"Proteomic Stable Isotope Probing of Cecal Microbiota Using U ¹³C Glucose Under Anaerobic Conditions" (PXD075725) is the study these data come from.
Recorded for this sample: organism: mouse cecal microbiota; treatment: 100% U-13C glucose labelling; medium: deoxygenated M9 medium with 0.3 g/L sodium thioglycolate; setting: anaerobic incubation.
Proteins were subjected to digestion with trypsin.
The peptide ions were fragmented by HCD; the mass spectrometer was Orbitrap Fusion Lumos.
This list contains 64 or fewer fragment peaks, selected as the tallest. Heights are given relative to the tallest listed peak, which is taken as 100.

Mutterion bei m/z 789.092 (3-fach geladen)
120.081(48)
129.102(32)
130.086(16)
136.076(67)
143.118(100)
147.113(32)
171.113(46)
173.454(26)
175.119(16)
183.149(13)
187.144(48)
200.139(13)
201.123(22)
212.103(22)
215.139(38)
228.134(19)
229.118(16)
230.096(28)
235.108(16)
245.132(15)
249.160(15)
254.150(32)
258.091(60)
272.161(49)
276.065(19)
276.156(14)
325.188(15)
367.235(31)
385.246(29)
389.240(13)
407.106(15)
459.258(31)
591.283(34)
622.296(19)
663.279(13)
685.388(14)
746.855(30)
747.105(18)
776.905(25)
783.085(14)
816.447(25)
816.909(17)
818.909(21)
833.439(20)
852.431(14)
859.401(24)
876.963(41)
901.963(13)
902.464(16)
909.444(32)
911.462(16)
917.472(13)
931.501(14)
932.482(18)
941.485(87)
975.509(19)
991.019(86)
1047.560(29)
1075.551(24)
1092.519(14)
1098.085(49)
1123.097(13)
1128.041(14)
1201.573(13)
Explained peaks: 129.102 y1-H2O | 130.086 y1-NH3 | 143.118 a2 | 147.113 y1 | 171.113 b2 | 187.144 int(TL-CO) | 201.123 int(VT) | 215.139 int(TL) | 229.118 int(VE) | 254.150 b3-H2O | 272.161 b3 | 276.156 y2 | 367.235 b4-H2O | 385.246 b4 | 389.240 y3 | 776.905 y14++ | 783.085 parent-H2O+++ | 816.447 y7 | 833.439 y15++ | 876.963 y16++ | 932.482 y17-H2O++ | 941.485 y17++ | 991.019 y18++ | 1047.560 y19++ | 1098.085 y20++
Call: AVTLVESLAESHQAIAQEVIEK
Probability correct: 99%
Modifications: none
Molecular formula: C103H173N27O36
Monoisotopic mass: 2364.2537 Da
Share of listed intensity explained: 52%
Bonds covered: 11 of 21
Order not shown by the fragments: A1-V2, A9-I15, A16-V19